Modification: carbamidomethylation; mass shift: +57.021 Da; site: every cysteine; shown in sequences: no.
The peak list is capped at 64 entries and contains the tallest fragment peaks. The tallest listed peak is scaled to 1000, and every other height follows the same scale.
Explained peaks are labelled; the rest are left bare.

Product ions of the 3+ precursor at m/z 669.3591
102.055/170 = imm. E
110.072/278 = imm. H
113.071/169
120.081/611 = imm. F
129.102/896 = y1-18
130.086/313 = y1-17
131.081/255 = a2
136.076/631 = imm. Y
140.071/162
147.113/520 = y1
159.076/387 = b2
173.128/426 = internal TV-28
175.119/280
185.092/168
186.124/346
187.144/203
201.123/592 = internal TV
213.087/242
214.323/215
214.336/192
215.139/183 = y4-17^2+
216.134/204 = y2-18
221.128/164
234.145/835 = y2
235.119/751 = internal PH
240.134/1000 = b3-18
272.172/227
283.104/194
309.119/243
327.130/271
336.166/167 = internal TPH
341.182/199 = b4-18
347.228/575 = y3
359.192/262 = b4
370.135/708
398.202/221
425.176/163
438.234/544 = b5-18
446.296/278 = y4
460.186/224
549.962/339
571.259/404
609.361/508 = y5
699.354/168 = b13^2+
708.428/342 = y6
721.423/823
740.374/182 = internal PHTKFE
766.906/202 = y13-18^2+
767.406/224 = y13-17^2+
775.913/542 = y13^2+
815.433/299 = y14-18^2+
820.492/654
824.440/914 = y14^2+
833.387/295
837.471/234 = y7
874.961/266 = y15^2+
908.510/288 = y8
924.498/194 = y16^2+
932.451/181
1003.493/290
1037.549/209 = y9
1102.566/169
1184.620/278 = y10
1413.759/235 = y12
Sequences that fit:
1. GTVTPHTKFEAEVYVLSK: confident, 99%
Theoretical neutral mass: 2005.0520 Da; Precursor mass error: +1.7 ppm; Explained intensity: 67%; Backbone bonds with an ion: 15 of 17; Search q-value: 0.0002; Residues the ladder does not order: G1-T2, T7-K8

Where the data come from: Conditions of this sample: organism: microbial mat metagenome (Epsilon- and Gammaproteobacteria); material: filamentous microbial biofilm; setting: shallow-water marine gas vent, about 3 m depth; extract: total protein, Laemmli buffer and urea, in-gel trypsin digest; method: label-free nanoLC-MS/MS, C18, Q Exactive HF, data-dependent acquisition. Enzyme used for proteolysis: trypsin.